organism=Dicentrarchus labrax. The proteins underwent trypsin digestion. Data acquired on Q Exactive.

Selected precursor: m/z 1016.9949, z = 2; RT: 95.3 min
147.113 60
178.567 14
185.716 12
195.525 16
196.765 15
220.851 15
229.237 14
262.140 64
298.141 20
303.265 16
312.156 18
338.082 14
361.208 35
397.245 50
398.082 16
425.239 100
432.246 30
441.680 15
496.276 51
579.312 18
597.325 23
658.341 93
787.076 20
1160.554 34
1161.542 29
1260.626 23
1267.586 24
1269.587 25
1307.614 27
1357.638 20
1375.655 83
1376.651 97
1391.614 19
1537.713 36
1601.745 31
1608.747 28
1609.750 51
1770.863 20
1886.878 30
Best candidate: (pyro)-QSIIATEFGSSRDPEAVDK (99%)
Chemical formula: C87H137N23O33
Calculated mass: 2031.9749 Da
Precursor error: +0.2 ppm
Share of listed intensity explained: 78%
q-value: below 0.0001
Order not shown by the fragments: Q1-I3, G9-R12, P14-E15
Assignments:
147.113 y(1)
262.140 y(2)
298.141 internal PEA
312.156 b(3)
361.208 y(3)
397.245 a(4)
425.239 b(4)
432.246 y(4)
496.276 b(5)
579.312 b(6)-H2O
597.325 b(6)
658.341 y(6)
1160.554 y(11)
1260.626 b(12)
1307.614 y(12)
1357.638 b(13)-H2O
1375.655 b(13)
1376.651 b(13) M+1
1537.713 y(14)
1601.745 b(15)
1608.747 y(15)
1609.750 y(15) M+1
1886.878 b(18)